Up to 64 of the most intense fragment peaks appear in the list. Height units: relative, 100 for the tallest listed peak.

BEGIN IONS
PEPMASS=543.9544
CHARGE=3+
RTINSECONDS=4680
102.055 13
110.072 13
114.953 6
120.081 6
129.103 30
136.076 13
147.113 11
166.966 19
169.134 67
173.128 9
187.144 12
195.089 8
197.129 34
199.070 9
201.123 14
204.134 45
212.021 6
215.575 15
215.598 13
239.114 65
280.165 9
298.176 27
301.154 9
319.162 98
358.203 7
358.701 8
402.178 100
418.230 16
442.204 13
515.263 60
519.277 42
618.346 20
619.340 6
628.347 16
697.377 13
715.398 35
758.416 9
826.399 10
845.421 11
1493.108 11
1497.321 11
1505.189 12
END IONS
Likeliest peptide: THYLISEAPVTVN(deam)GK - 99%
Mods: deamidation on N13; Elemental formula: C73H116N18O24; Theoretical neutral mass: 1628.8410 Da; Error: +0.2 ppm; Bond coverage: 11 of 14
What each peak is: {"402.18": "b3+", "319.16": "y3+", "169.13": "PV-CO internal", "239.11": "b2+", "515.26": "b4+", "204.13": "y2+", "519.28": "y5+", "715.40": "y7+", "197.13": "PV internal", "129.10": "y1-H2O+", "298.18": "PVT internal", "618.35": "y6+", "628.35": "b5+", "418.23": "y4+", "201.12": "IS internal", "136.08": "imm(Y)", "102.06": "imm(E)", "110.07": "imm(H)", "147.11": "y1+", "280.17": "PVT-H2O internal", "173.13": "IS-CO internal", "301.15": "y3-H2O+", "358.20": "y7++"}

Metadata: Taxon: Ixodes scapularis. Sample conditions: material: salivary gland extracellular vesicles; time: partially fed adult female, 24 hours ex vivo culture; medium: L15C300 vesicle-free medium; extract: sucrose gradient vesicle fraction. Proteolysis: trypsin. The instrument used was Q Exactive HF.